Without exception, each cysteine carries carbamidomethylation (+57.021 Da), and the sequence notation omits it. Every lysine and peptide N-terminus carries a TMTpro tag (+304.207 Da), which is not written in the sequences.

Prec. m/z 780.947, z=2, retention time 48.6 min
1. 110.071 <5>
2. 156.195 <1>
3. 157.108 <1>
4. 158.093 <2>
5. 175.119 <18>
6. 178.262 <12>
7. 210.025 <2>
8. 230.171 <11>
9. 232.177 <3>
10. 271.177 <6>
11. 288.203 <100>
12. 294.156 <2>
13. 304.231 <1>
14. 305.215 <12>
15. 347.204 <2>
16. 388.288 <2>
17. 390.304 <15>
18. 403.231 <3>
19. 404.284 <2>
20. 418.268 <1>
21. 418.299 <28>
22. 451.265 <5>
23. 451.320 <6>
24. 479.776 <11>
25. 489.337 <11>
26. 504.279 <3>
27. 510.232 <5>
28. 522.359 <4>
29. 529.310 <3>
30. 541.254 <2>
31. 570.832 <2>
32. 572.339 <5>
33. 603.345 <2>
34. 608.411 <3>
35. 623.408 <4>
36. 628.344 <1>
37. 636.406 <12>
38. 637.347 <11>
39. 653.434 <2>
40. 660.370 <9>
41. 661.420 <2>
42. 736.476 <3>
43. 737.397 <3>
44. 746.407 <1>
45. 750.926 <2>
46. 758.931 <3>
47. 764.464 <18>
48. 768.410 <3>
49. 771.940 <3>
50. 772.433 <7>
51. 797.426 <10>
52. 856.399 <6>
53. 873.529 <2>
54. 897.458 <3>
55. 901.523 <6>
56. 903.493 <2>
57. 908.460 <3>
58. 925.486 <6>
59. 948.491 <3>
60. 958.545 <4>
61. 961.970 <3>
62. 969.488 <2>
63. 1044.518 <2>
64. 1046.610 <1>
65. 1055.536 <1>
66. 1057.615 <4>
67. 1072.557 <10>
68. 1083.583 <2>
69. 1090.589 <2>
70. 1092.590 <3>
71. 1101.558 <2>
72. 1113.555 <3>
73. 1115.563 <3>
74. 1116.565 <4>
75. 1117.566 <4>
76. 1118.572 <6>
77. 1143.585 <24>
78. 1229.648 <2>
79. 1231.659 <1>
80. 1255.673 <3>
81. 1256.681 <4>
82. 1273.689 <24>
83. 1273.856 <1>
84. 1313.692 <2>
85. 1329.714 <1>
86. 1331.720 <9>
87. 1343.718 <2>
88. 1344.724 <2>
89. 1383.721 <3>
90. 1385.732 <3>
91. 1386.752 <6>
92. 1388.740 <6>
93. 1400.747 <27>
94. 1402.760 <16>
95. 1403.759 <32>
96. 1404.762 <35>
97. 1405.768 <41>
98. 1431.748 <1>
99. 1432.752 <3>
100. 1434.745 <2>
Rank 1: IAFQHGVTDLR, very high, 99%
Mods: only the fixed ones
Calculated monoisotopic mass: 1559.8745 Da
Share of listed intensity explained: 54%
Bond coverage: 10 of 10
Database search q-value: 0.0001
From protein: Myosin-binding protein C, cardiac-type (Mybpc3, Q3UIK0)
Residues: 340-350
Order not fixed by the main ion series: none
Peak assignments: y1 (175.119) | y2 (288.203) | y3 (403.231) | y4 (504.279) | y5 (603.345) | y6 (660.370) | y7 (797.426) | y8 (925.486) | y9 (1072.557) | y10 (1143.585) | b1 (418.299) | b2 (489.337) | b3 (636.406) | b4 (764.464) | b5 (901.523) | b5^2 (451.265) | b6 (958.545) | b6^2 (479.776) | b7 (1057.615) | b7^2 (529.310) | b9 (1273.689) | b9^2 (637.347) | y1-H2O (157.108) | y1-NH3 (158.093) | y2-NH3 (271.177) | y8-NH3 (908.460) | y9-NH3 (1055.536) | b8-H2O^2 (570.832) | b9-H2O (1255.673) | b9-H2O^2 (628.344) | a1 (390.304) | a3 (608.411) | a5 (873.529) | precursor-H2O^2 (771.940) | precursor-NH3^2 (772.433) | int. HGV (294.156) | H immonium (110.071) | cleaved tag (305.215)

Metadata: The sample was prepared from Mus musculus. Conditions of this sample: material: heart. The peptides result from digestion with trypsin. Acquisition details: instrument Orbitrap Fusion Lumos, fragmentation HCD.